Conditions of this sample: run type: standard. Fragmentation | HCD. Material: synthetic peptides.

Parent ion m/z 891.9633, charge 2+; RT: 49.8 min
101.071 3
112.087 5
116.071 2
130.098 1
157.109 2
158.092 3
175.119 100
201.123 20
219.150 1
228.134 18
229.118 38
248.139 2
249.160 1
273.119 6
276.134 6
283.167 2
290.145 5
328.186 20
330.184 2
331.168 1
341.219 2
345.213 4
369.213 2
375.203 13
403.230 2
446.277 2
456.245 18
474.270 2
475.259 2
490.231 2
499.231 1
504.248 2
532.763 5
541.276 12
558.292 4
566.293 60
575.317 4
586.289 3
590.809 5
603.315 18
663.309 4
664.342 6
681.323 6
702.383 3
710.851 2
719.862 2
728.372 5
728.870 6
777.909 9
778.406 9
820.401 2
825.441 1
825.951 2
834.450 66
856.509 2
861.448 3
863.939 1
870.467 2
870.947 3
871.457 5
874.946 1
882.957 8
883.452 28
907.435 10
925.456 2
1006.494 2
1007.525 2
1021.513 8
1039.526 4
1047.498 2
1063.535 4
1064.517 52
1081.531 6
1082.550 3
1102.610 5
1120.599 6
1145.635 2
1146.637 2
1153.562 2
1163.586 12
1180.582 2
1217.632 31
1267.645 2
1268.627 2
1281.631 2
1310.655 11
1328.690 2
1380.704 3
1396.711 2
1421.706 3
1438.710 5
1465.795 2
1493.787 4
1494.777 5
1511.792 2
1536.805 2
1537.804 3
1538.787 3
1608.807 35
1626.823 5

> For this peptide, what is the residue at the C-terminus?
Arginine (R)

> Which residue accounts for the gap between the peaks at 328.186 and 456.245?
The interval measures 128.059 and matches glutamine (Q), residue mass 128.059.

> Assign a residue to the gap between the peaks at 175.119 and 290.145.
Spacing 115.026 -> aspartate (D), residue mass 115.027.

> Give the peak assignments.
175.12 y1 | 834.45 y13++ | 566.29 y4 | 1064.52 y8-NH3 | 229.12 b2 | 1608.81 b13 | 1217.63 b10 | 883.45 precursor-NH3++ | 201.12 a2 | 328.19 b3 | 456.25 b4 | 228.13 int VQ | 603.32 b5 | 375.20 int VQF | 541.28 y8++ | 1163.59 y9-NH3 | 1310.66 y10-NH3 | 778.41 y12++ M+1 | 777.91 y12++ | 882.96 precursor-H2O++ | 276.13 int QF | 728.87 y11++ M+1 | 681.32 y5 | 273.12 y2-NH3 | 664.34 y10++ | 290.15 y2 | 1438.71 y11-NH3 | 532.76 y8-NH3++ | 590.81 y9++ | 1494.78 b12 M+1 | 728.37 y11++ | 112.09 immonium R-NH3 | 1102.61 b9 | 575.32 a5 | 1493.79 b12 | 1063.54 y8-H2O | 663.31 y5-H2O | 702.38 b6 | 586.29 b5-NH3 | 158.09 y1-NH3 | 101.07 immonium Q | 1380.70 b11 | 248.14 int QF-CO | 341.22 int IVQ | 719.86 y11-NH3++ | 157.11 y1-H2O | 820.40 y6-NH3 | 1536.81 y12-H2O | 403.23 y3 | 474.27 int VQFV | 825.44 y13-H2O++

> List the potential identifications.
DIVQFVPFRDYIDR
Conf.: 99%
Lower-ranked matches: none close

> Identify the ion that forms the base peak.
That's y1 at m/z 175.119, in other words the last residue (R), charge 1+.

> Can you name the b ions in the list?
b2, b3, b4, b5, b6, b9, b10, b11, b12 and b13.

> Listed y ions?
y1, y2, y3, y4, y5, y8, y9, y10, y11, y12 and y13.